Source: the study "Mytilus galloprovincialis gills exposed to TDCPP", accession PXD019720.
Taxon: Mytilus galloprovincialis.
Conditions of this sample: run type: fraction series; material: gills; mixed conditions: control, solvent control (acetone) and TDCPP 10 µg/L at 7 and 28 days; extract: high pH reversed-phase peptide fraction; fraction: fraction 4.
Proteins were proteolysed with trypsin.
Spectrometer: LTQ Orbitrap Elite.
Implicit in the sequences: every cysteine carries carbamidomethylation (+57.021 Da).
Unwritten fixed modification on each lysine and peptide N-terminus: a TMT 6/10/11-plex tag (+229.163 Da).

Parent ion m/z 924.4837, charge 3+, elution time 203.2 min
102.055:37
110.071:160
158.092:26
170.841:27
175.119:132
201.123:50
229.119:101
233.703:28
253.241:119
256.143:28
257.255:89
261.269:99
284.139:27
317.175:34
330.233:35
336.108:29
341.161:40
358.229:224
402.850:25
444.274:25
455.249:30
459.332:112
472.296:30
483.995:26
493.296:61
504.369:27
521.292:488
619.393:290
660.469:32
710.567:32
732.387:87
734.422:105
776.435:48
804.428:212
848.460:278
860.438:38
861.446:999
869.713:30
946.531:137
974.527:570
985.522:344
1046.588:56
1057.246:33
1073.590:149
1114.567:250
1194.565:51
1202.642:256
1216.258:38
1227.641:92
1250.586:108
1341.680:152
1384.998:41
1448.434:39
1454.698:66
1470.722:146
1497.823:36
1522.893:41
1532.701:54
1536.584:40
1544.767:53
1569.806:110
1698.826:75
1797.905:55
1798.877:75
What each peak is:
m/z 175.119: y1 +R
m/z 619.393: y5
m/z 734.422: y6 +D
m/z 848.460: y7 +N
m/z 985.522: y8 +H
m/z 1114.567: y9 +E
m/z 1227.641: y10 +L
m/z 1341.680: y11 +N
m/z 1470.722: y12 +E
m/z 1569.806: y13 +V
m/z 1698.826: y14 +E
m/z 1797.905: y15 +V
m/z 358.229: b1 +Q
m/z 521.292: b2 +Y
m/z 804.428: b4 +PW
m/z 861.446: b5 +G
m/z 974.527: b6 +I
m/z 1073.590: b7 +V
m/z 1202.642: b8 +E
m/z 1544.767: b11 +VEN
m/z 158.092: y1-NH3
m/z 330.233: a1
m/z 493.296: a2
m/z 946.531: a6
m/z 201.123: int(VE-CO)
m/z 229.119: int(VE)
m/z 256.143: int(PW-CO)
m/z 284.139: int(PW)
m/z 341.161: int(PWG)
m/z 102.055: imm(E)
m/z 110.071: imm(H)
Best candidate: QYPWGIVEVENLEHNDFIALR (confidence 99%)
Share of listed intensity explained: 78%
Bond coverage: 16 of 20
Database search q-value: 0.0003
Source protein: Septin 7 (MGAL_10B012631, A0A8B6EAT0)
Residues: 412-432
Organism: Mytilus galloprovincialis
Measured neutral mass: 2770.429 Da